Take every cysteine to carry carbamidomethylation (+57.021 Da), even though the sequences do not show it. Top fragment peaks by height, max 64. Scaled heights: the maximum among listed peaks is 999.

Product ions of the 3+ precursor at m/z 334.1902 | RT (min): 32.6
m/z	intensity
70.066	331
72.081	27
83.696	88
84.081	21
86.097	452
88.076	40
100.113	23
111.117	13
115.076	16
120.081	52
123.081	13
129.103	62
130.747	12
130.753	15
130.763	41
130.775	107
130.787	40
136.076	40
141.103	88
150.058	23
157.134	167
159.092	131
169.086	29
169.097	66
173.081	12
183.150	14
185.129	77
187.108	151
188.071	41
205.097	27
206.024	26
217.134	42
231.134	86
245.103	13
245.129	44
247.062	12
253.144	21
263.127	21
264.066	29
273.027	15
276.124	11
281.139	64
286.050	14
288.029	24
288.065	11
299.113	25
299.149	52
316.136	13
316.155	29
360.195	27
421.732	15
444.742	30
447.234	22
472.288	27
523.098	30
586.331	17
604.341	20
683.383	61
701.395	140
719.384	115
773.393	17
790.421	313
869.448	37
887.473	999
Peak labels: {"y1+ +W": 205.097, "y3+ +KN": 447.234, "y6+ +GSK": 719.384, "y6++": 360.195, "y7+ +A": 790.421, "y8+ +P": 887.473, "y7-NH3+": 773.393, "a2+": 183.150, "int. PA-CO": 141.103, "int. PA": 169.097, "P immonium": 70.066, "K-NH3 immonium": 84.081, "L/I immonium": 86.097, "W immonium": 159.092}
Interpretation: LPAGSKKNW
ID confidence: 99%
Precursor mass error: -1.4 ppm; Matched intensity: 57%; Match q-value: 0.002; Protein match: SIN3-HDAC complex-associated factor (SINHCAF, Q9NP50); Residues: 66-74; Taxon: Homo sapiens; Observed mass: 999.549 Da

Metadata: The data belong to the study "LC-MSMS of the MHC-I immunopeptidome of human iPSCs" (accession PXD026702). The sample derives from Homo sapiens. Recorded for this sample: strain: Fibro-iPSC; material: cells; treatment: interferon gamma; dose: 40 ng/mL; time: 72 hours; extract: MHC class I immunoprecipitation (W6/32). No digest: the peptides were measured without adding a protease. Measured on Q Exactive HF.